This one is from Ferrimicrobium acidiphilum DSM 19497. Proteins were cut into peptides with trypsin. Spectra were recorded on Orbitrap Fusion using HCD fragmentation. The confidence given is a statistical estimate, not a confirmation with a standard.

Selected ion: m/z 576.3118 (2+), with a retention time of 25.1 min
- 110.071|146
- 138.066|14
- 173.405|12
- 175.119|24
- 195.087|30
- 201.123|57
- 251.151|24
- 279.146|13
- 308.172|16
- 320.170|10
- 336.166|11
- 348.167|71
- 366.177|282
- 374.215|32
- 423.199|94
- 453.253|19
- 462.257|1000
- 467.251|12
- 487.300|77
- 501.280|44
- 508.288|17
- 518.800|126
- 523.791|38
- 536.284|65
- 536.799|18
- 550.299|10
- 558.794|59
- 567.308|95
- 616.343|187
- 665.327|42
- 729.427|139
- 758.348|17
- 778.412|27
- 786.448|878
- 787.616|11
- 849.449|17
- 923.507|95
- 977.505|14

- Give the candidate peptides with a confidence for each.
  1. DLHGIELAQR, near certain

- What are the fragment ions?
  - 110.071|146 imm(H)
- 138.066|14 none
- 173.405|12 none
- 175.119|24 y1
- 195.087|30 internal-HG
- 201.123|57 a2
- 251.151|24 internal-LH
- 279.146|13 none
- 308.172|16 internal-LHG
- 320.170|10 none
- 336.166|11 none
- 348.167|71 b3-H2O
- 366.177|282 b3
- 374.215|32 y3
- 423.199|94 b4
- 453.253|19 y8-H2O²⁺
- 462.257|1000 y8²⁺
- 467.251|12 none
- 487.300|77 y4
- 501.280|44 none
- 508.288|17 a5
- 518.800|126 y9²⁺
- 523.791|38 none
- 536.284|65 b5
- 536.799|18 none
- 550.299|10 none
- 558.794|59 none
- 567.308|95 p-H2O²⁺
- 616.343|187 y5
- 665.327|42 b6
- 729.427|139 y6
- 758.348|17 none
- 778.412|27 b7
- 786.448|878 y7
- 787.616|11 none
- 849.449|17 b8
- 923.507|95 y8
- 977.505|14 b9

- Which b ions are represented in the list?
  b3, b4, b5, b6, b7, b8 and b9.

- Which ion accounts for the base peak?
  What appears at m/z 462.257 is y8²⁺, namely the last 8 residues (HGIELAQR), charge 2+.

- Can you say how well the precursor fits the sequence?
  The theoretical value, m/z 576.3120, yields a relative error of -0.4 ppm.